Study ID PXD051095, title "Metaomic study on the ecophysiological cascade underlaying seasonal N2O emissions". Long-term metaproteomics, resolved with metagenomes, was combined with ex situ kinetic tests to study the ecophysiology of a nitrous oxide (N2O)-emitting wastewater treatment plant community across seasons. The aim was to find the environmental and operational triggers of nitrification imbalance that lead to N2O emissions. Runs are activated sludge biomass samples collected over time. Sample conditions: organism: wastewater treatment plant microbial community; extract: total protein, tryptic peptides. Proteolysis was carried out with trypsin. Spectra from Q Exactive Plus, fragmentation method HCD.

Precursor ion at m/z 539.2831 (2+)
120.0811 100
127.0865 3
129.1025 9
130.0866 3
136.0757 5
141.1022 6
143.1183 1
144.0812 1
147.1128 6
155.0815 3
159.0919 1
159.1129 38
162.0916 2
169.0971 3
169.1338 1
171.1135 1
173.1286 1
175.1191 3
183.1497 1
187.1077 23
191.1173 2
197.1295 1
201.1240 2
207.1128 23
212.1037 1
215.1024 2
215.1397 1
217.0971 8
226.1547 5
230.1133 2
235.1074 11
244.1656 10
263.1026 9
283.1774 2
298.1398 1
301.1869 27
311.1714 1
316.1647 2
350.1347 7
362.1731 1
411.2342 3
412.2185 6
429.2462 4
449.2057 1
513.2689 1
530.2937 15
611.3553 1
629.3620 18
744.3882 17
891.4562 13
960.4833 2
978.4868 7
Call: VSFDVTQGPK
Assignment confidence: confident
Modifications: none; Formula: C48H76N12O16; Calculated mass: 1076.5502 Da; Error: +1.3 ppm; Matched intensity: 93%; Backbone bonds with an ion: 9 of 9; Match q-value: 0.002
Ions assigned: 120.0811 Imm-F, 127.0865 GP-CO internal, 129.1025 y1-H2O+, 130.0866 y1-NH3+, 147.1128 y1+, 155.0815 GP internal, 159.1129 a2+, 169.0971 b2-H2O+, 173.1286 VT-CO internal, 187.1077 b2+, 201.1240 VT internal, 207.1128 SF-CO internal, 212.1037 TQ-H2O internal, 215.1024 DV internal, 217.0971 SF-H2O internal, 226.1547 y2-H2O+, 230.1133 TQ internal, 235.1074 SF internal, 244.1656 y2+, 263.1026 FD internal, 283.1774 y3-H2O+, 301.1869 y3+, 316.1647 b3-H2O+, 350.1347 SFD internal, 362.1731 FDV internal, 411.2342 y4-H2O+, 412.2185 y4-NH3+, 429.2462 y4+, 449.2057 b4+, 513.2689 y5-NH3+, 530.2937 y5+, 611.3553 y6-H2O+, 629.3620 y6+, 744.3882 y7+, 891.4562 y8+, 960.4833 y9-H2O+, 978.4868 y9+